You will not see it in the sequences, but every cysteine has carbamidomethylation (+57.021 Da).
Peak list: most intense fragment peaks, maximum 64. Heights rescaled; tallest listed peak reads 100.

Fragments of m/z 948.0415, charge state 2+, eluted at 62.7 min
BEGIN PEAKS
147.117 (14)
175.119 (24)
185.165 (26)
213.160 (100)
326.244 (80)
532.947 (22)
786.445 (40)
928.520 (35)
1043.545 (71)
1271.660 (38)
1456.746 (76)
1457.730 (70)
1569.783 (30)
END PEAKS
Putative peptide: LVLIGQDLDAAGLEAQLR (highly likely, 90%)
Modified residues: none; Elemental formula: C83H143N23O27; Calculated monoisotopic mass: 1894.0524 Da; Bond coverage: 8 of 17; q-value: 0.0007; Neutral mass: 1894.068 Da
Explained peaks: y1 at 175.119; a2 at 185.165; b2 at 213.160; b3 at 326.244; y7 at 786.445; y9 at 928.520; y10 at 1043.545; y12 at 1271.660; y14 at 1456.746

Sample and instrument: enzyme=trypsin. Instrument used: Q Exactive.